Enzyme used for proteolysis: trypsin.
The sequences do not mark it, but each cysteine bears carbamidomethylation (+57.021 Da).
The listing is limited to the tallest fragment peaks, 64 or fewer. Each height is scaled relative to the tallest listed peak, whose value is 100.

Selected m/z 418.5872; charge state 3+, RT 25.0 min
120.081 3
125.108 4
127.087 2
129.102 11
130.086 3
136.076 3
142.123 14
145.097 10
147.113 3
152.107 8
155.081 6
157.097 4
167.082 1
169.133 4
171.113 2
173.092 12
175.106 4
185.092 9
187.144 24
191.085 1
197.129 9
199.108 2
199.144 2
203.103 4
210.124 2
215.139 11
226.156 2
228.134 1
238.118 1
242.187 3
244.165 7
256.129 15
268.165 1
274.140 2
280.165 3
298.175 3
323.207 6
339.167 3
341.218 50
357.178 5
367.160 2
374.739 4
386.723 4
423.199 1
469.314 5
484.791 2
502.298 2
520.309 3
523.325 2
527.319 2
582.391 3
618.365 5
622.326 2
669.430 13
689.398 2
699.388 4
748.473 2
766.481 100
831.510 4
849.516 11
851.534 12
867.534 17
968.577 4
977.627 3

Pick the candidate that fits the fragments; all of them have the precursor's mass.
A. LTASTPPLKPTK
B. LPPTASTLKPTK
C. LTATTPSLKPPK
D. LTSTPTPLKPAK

C, sequence LTATTPSLKPPK. Per candidate, the matched b and y ions number 5 for A, 1 for B, 12 for C and 4 for D.

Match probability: 0.99
Assignments: y_7 (766.481); y_3 (341.218); a_2 (187.144); y_8 (867.534); internal-TAT-H2O (256.129); y_6 (669.430); internal-TA (173.092); b_2 (215.139); y_8-H2O (849.516); y_1-H2O (129.102); internal-TA-CO (145.097); internal-PS (185.092); b_2-H2O (197.129); y_2 (244.165); y_3-H2O (323.207); internal-TA-H2O (155.081); y_4 (469.314); y_7-H2O(2+) (374.739); y_9 (968.577); internal-TT-CO (175.106); internal-TT (203.103); internal-PS-CO (157.097); internal-PSL (298.175); y_1 (147.113); y_10(2+) (520.309); y_1-NH3 (130.086); internal-LK (242.187); internal-PSL-H2O (280.165); internal-TAT (274.140); internal-PSLKP (523.325); y_7-H2O (748.473); y_3(2+) (171.113); y_2-H2O (226.156); internal-TP (199.108); y_9(2+) (484.791); b_3-H2O (268.165); internal-PS-H2O (167.082)